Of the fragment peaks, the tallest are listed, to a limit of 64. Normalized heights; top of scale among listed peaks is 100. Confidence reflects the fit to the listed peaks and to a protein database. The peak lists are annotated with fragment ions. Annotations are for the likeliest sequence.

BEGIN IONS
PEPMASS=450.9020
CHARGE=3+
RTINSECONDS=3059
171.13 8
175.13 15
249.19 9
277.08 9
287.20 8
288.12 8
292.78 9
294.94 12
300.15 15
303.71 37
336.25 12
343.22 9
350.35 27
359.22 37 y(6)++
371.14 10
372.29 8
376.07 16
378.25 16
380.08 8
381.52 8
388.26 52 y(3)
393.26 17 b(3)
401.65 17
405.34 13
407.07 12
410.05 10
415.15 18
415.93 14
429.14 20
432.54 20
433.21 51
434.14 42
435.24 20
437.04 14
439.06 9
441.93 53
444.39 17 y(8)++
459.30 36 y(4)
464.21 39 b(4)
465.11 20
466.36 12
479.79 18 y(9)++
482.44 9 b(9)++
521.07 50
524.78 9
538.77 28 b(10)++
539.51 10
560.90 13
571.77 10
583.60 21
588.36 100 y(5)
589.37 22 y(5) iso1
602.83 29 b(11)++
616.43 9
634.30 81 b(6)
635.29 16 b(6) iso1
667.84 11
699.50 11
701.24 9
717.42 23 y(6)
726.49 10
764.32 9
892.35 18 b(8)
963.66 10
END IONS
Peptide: C(triox)KLAGLEEALQK
Match probability: 80%
Close rivals: something else 20%
Observed mass: 1349.684 Da

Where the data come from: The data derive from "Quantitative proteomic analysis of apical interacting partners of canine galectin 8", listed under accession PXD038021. Sample origin: Canis lupus familiaris. Sample conditions: treatment: GST-galectin 8 pull-down; extract: apical biotinylation and two-step affinity purification. The protease here was trypsin. Fragmentation: CID; instrument: LTQ Orbitrap Elite. Fragment masses are of low resolution, good to about 0.5 m/z.